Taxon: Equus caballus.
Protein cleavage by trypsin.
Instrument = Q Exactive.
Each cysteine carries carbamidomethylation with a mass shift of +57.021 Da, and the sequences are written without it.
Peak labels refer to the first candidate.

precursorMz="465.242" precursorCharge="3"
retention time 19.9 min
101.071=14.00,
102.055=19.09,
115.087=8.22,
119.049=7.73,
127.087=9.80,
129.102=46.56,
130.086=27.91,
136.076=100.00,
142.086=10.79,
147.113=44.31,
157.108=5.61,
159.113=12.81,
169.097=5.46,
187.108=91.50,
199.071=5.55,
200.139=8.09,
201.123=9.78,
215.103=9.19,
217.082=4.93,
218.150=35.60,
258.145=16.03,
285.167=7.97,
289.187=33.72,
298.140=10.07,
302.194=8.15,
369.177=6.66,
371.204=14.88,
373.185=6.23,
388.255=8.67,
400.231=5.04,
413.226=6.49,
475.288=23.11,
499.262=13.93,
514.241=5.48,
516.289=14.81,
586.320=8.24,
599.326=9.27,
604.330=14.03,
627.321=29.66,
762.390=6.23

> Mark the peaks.
immonium Q = 101.071; immonium E = 102.055; y1-H2O = 129.102; y1-NH3 = 130.086; immonium Y = 136.076; y1 = 147.113; a2 = 187.108; internal-ES-H2O = 199.071; y2-H2O = 200.139; y2-NH3 = 201.123; b2 = 215.103; internal-ES = 217.082; y2 = 218.150; internal-SVA = 258.145; internal-RQ = 285.167; y3 = 289.187; b3 = 371.204; y4 = 388.255; internal-RQQ = 413.226; y5 = 475.288; b4 = 499.262; y6-H2O = 586.320; a5 = 599.326; y6 = 604.330; b5 = 627.321

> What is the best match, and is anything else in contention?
{"DVRQQYESVAAK": "99%"}

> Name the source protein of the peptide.
Vimentin (VIM, F7B5C4), residues 271 to 282 (not unique: other genes encoding it, 1).

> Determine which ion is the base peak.
What appears at m/z 136.076 is immonium Y, namely the immonium ion of tyrosine.

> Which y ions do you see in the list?
y1, y2, y3, y4, y5 and y6.

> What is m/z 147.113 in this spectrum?
m/z 147.113 is assigned as y1, that is, the last residue (K), charge 1+.